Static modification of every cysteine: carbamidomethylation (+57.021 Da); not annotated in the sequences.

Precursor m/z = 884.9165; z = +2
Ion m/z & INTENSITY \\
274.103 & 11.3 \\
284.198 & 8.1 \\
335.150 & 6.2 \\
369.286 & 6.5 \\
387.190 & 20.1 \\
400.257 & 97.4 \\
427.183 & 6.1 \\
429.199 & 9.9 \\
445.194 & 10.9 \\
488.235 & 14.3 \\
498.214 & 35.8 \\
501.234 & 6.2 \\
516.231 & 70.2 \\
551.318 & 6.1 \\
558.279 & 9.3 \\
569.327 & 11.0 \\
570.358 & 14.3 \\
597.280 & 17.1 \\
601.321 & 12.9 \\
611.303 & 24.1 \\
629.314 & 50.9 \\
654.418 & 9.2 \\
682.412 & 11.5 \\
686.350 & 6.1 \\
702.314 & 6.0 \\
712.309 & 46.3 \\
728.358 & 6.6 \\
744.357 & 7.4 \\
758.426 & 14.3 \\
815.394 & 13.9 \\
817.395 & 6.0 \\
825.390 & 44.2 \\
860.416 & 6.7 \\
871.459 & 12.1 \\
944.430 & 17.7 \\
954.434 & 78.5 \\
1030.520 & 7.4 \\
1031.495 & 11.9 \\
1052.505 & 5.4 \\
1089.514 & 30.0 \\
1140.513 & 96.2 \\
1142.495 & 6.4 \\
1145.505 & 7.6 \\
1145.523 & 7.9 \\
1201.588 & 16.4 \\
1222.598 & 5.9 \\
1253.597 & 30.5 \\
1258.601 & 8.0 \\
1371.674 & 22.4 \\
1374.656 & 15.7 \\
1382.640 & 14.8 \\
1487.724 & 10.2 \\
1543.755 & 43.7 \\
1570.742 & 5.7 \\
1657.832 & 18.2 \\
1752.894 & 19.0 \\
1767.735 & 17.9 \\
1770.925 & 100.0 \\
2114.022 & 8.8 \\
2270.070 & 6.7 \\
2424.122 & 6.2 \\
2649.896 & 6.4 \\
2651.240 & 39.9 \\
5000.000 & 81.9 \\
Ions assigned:
  335.150 y2
  498.214 y3
  597.280 y4
  712.309 y5
  825.390 y6
  954.434 y7
  1140.513 y8
  1253.597 y9
  1382.640 y10
  274.103 b3
  387.190 b4
  516.231 b5
  629.314 b6
  815.394 b7
  944.430 b8
  611.303 b6-18
  488.235 a5
  601.321 a6
  445.194 int(SDLE)
Peptide call: ASDLEIWEIDVYCR
Certainty: very high, 99%
Lower-ranked matches: none
Modifications: only the fixed ones
Explained intensity: 44%
Cleavages seen: 10 of 13
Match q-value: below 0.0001
Source protein: Sodefrin repeats A (B3VZZ2)
Position in protein: 494-507

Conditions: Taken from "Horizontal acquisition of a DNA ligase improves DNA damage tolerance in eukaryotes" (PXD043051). The biological material was derived from Adineta vaga. The sample: material: whole animal soluble protein extract. Digestion: trypsin. For these measurements the instrument was timsTOF Pro.